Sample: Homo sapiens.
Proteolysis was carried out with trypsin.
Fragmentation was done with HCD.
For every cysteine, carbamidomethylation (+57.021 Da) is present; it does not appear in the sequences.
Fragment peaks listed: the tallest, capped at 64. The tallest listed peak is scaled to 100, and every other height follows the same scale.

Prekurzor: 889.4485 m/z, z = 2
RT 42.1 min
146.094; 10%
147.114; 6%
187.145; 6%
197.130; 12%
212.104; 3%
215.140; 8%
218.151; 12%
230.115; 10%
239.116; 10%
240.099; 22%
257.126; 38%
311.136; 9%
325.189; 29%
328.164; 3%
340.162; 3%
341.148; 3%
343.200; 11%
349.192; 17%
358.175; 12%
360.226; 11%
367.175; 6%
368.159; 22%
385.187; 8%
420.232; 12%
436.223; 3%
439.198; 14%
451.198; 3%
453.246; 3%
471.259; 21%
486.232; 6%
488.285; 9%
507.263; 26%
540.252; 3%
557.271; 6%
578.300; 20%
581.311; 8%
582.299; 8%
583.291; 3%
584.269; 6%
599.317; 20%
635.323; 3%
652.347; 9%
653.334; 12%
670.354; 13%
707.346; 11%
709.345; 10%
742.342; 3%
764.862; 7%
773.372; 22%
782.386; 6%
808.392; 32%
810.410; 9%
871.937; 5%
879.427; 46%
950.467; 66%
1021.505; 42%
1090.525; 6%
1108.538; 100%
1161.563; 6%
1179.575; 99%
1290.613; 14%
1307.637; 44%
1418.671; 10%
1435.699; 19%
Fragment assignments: 147.11 is y1 +K | 218.15 is y2 +A | 349.19 is y3 +M | 420.23 is y4 +A | 507.26 is y5 +S | 578.30 is y6 +A | 707.35 is y7 +E | 808.39 is y8 +T | 879.43 is y9 +A | 950.47 is y10 +A | 1021.51 is y11 +A | 1108.54 is y12 +S | 1179.58 is y13 +A | 1307.64 is y14 +Q | 1435.70 is y15 +Q | 782.39 is y16^2 +Q | 215.14 is b2 +LT | 343.20 is b3 +Q | 471.26 is b4 +Q | 599.32 is b5 +Q | 670.35 is b6 +A | 1090.53 is y12-H2O | 1161.56 is y13-H2O | 1290.61 is y14-NH3 | 1418.67 is y15-NH3 | 709.35 is y15-H2O^2 | 773.37 is y16-H2O^2 | 197.13 is b2-H2O | 325.19 is b3-H2O | 453.25 is b4-H2O | 581.31 is b5-H2O | 652.35 is b6-H2O | 653.33 is b6-NH3 | 810.41 is b8-H2O | 187.15 is a2 | 212.10 is int TQ-H2O | 230.12 is int TQ | 257.13 is int QQ | 328.16 is int QQA | 340.16 is int TQQ-H2O | 358.18 is int TQQ | 385.19 is int QQQ | 486.23 is int TQQQ
Rank 1: LTQQQASAAATEASAMAK
Posterior probability: 0.99
Mods: none
Elemental formula: C72H124N22O28S
Intensity explained: 84%
Bond coverage: 16 of 17
Protein match: F-box-like/WD repeat-containing protein TBL1Y (TBL1Y, Q9BQ87)
Measured neutral mass: 1776.882 Da